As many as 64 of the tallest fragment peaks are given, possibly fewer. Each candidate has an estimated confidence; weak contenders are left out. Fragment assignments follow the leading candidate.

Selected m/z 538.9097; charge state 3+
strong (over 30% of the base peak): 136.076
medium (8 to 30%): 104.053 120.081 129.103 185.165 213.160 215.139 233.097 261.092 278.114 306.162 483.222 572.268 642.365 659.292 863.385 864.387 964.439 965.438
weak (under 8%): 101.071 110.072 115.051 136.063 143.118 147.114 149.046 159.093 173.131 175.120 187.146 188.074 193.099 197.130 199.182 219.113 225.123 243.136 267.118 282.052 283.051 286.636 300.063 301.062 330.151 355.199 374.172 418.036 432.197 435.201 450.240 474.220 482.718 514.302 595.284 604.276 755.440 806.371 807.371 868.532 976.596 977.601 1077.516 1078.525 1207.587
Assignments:
* 175.120 = y(1)
* 306.162 = y(2)
* 435.201 = y(3)
* 572.268 = y(4)
* 286.636 = y(4)++
* 659.292 = y(5)
* 330.151 = y(5)++
* 806.371 = y(6)
* 863.385 = y(7)
* 432.197 = y(7)++
* 964.439 = y(8)
* 482.718 = y(8)++
* 1077.516 = y(9)
* 115.051 = b(2)
* 278.114 = b(3)
* 187.146 = internal-LT-CO
* 197.130 = internal-LT-H2O
* 215.139 = internal-LT
* 225.123 = internal-EL-H2O
* 233.097 = internal-ME-CO
* 243.136 = internal-EL
* 261.092 = internal-ME
* 104.053 = immonium M
* 110.072 = immonium H
* 120.081 = immonium F
* 136.076 = immonium Y
* 807.371 = y(6) isotope
* 1078.525 = y(9) isotope
Proposed sequence: GGYMELTGFSHEMR
Confidence: high
Molecular formula: C69H103N19O22S2
Theoretical neutral mass: 1613.6966 Da
Explained intensity: 61%
Bonds covered: 11 of 13
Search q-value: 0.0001
Organism: Saccharomyces cerevisiae
Neutral mass: 1613.707 Da

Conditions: The origin of the sample is Saccharomyces cerevisiae. Sample details: material: mitochondria; genotype: wild type; method: Orbitrap Exploris 480, DDA positive mode. The protease here was trypsin. The spectra were recorded with HCD fragmentation.